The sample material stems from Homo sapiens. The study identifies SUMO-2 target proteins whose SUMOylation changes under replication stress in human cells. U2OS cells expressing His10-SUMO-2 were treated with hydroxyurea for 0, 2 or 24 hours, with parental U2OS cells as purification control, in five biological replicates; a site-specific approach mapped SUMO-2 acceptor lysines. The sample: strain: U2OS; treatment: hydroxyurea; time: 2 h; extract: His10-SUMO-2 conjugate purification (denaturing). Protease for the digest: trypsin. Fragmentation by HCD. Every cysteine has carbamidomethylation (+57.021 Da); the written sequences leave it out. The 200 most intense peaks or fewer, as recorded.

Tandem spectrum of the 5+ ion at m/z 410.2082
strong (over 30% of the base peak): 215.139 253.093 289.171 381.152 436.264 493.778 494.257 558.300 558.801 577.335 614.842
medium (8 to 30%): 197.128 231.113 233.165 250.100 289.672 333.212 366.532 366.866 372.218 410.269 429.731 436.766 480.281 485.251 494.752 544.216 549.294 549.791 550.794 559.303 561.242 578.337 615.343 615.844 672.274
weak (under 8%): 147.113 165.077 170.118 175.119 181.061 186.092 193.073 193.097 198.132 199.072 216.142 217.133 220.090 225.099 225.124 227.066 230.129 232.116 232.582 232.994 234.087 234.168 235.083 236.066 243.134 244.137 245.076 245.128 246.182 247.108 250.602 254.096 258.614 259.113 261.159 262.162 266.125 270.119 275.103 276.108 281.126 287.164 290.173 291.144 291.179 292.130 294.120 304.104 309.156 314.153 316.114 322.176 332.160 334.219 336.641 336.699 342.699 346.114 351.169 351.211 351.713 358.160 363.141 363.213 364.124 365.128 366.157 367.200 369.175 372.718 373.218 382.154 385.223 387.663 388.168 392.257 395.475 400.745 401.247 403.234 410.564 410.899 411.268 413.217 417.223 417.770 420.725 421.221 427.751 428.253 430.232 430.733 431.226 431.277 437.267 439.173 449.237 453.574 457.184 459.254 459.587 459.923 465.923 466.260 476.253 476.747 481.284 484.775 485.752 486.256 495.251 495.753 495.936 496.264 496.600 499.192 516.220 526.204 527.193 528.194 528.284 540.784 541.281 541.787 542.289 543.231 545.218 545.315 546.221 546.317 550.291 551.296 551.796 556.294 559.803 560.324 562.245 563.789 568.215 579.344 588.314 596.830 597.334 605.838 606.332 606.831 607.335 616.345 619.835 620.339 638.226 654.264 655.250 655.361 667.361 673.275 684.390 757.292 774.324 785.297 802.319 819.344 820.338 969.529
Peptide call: DHQYQFLEDAVRNQRK
Posterior probability: 99%
Theoretical neutral mass: 2046.0031 Da | Share of listed intensity explained: 55% | Cleavages seen: 13 of 15 | Source protein: Transcription intermediary factor 1-beta (TRIM28, Q13263) | Measured neutral mass: 2046.005 Da
Assigned peaks: 147.113 -> y1 | 215.139 -> int LE-CO | 216.142 -> int LE-CO isotope | 225.099 -> a2 | 225.124 -> int LE-H2O | 227.066 -> int ED-H2O | 233.165 -> int FL-CO | 234.168 -> int FL-CO isotope | 235.083 -> b2-H2O | 243.134 -> int LE | 244.137 -> int LE isotope | 245.076 -> int ED | 253.093 -> b2 | 254.096 -> b2 isotope | 261.159 -> int FL | 262.162 -> int FL isotope | 266.125 -> int HQ | 292.130 -> int QY | 316.114 -> int EDA | 336.641 -> b5++ | 342.699 -> y5-NH3++ | 351.211 -> y5++ | 351.713 -> y5++ isotope | 358.160 -> int LED | 363.141 -> b3-H2O | 364.124 -> b3-NH3 | 365.128 -> b3-NH3 isotope | 381.152 -> b3 | 382.154 -> b3 isotope | 400.745 -> y6++ | 401.247 -> y6++ isotope | 427.751 -> y7-NH3++ | 428.253 -> y7-NH3++ isotope | 431.277 -> y3 | 436.264 -> y7++ | 436.766 -> y7++ isotope | 437.267 -> y7++ 2nd isotope | 459.254 -> y11+++ | 459.587 -> y11+++ isotope | 459.923 -> y11+++ 2nd isotope | 484.775 -> y8-H2O++ | 493.778 -> y8++ | 516.220 -> a4 | 526.204 -> b4-H2O | 527.193 -> b4-NH3 | 528.194 -> b4-NH3 isotope | 528.284 -> y4-NH3 | 544.216 -> b4 | 545.218 -> b4 isotope | 545.315 -> y4 | 546.221 -> b4 2nd isotope | 546.317 -> y4 isotope | 549.294 -> y9-H2O++ | 549.791 -> y9-H2O++ isotope | 550.291 -> y9-H2O++ 2nd isotope | 556.294 -> y13+++ | 558.300 -> y9++ | 558.801 -> y9++ isotope | 559.303 -> y9++ 2nd isotope | 559.803 -> y9++ 3rd isotope | 605.838 -> y10-H2O++ | 606.332 -> y10-NH3++ | 606.831 -> y10-NH3++ isotope | 607.335 -> y10-NH3++ 2nd isotope | 614.842 -> y10++ | 615.343 -> y10++ isotope | 615.844 -> y10++ 2nd isotope | 616.345 -> y10++ 3rd isotope | 654.264 -> b5-H2O | 655.250 -> b5-NH3 | 672.274 -> b5 | 673.275 -> b5 isotope | 684.390 -> y5-NH3 | 802.319 -> b6-NH3 | 819.344 -> b6 | 969.529 -> y8-NH3